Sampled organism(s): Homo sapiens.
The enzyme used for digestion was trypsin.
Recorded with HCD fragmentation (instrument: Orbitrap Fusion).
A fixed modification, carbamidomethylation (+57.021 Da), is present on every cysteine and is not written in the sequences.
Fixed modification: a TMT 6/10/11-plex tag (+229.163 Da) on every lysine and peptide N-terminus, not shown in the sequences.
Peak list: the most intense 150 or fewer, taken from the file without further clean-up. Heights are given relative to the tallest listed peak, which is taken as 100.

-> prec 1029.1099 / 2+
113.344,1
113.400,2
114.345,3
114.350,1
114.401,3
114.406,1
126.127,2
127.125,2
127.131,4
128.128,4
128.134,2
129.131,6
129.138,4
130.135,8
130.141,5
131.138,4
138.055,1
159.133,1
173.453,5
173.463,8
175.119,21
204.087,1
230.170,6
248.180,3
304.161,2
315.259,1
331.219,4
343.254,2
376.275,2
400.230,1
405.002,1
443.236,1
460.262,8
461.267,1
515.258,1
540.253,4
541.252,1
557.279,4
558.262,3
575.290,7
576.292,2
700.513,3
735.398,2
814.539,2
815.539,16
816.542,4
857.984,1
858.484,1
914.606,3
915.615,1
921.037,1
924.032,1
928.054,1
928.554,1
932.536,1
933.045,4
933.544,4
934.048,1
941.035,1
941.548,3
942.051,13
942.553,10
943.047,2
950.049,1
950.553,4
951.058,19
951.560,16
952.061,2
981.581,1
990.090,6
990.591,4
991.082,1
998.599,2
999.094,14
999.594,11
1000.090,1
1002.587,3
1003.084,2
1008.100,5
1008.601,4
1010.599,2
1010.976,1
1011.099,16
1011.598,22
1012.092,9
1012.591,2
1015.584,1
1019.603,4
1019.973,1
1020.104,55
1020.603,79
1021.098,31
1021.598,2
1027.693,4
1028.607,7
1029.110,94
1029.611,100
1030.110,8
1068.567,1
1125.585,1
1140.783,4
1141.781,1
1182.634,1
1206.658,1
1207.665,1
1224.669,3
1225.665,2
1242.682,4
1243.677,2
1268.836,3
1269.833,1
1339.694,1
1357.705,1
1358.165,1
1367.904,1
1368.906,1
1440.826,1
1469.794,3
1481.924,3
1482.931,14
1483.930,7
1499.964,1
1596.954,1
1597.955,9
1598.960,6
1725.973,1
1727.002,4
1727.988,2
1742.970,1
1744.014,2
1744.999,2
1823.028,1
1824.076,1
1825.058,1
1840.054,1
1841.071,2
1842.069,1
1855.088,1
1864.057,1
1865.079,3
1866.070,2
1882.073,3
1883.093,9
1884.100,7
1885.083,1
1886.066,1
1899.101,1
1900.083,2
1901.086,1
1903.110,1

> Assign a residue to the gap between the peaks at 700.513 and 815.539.
The match is aspartate (D): gap 115.026, residue mass 115.027.

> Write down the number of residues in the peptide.
13 residues long.

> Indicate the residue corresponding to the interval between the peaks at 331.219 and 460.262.
The match is glutamate (E): gap 129.043, residue mass 129.043.

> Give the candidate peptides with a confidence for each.
LKDVLLQVDDERR (0.99)

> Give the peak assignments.
126.127: tag reporter | 127.125: tag reporter | 127.131: tag reporter | 128.128: tag reporter | 128.134: tag reporter | 129.131: tag reporter | 129.138: tag reporter | 130.135: tag reporter | 130.141: tag reporter | 131.138: tag reporter | 175.119: y1 | 230.170: intact tag | 315.259: a1 | 331.219: y2 | 343.254: b1 | 443.236: y3-NH3 | 460.262: y3 | 461.267: y3 13C | 557.279: y4-H2O | 558.262: y4-NH3 | 575.290: y4 | 576.292: y4 13C | 700.513: b2 | 815.539: b3 | 816.542: b3 13C | 857.984: y12²⁺ | 858.484: y12²⁺ 13C | 914.606: b4 | 915.615: b4 13C | 933.045: b12-H2O²⁺ | 933.544: b12-H2O²⁺ 13C | 934.048: b12-H2O²⁺ 13C2 | 942.051: b12²⁺ | 942.553: b12²⁺ 13C | 943.047: b12²⁺ 13C2 | 1020.104: prec-H2O²⁺ | 1020.603: prec-NH3²⁺ | 1021.098: prec-NH3²⁺ 13C | 1021.598: prec-NH3²⁺ 13C2 | 1029.110: prec²⁺ | 1029.611: prec²⁺ 13C | 1030.110: prec²⁺ 13C2 | 1140.783: b6 | 1141.781: b6 13C | 1224.669: y10-H2O | 1225.665: y10-H2O 13C | 1242.682: y10 | 1243.677: y10 13C | 1268.836: b7 | 1269.833: b7 13C | 1339.694: y11-H2O | 1357.705: y11 | 1367.904: b8 | 1368.906: b8 13C | 1482.931: b9 | 1483.930: b9 13C | 1597.955: b10 | 1598.960: b10 13C | 1727.002: b11 | 1865.079: b12-H2O | 1866.070: b12-H2O 13C | 1883.093: b12 | 1884.100: b12 13C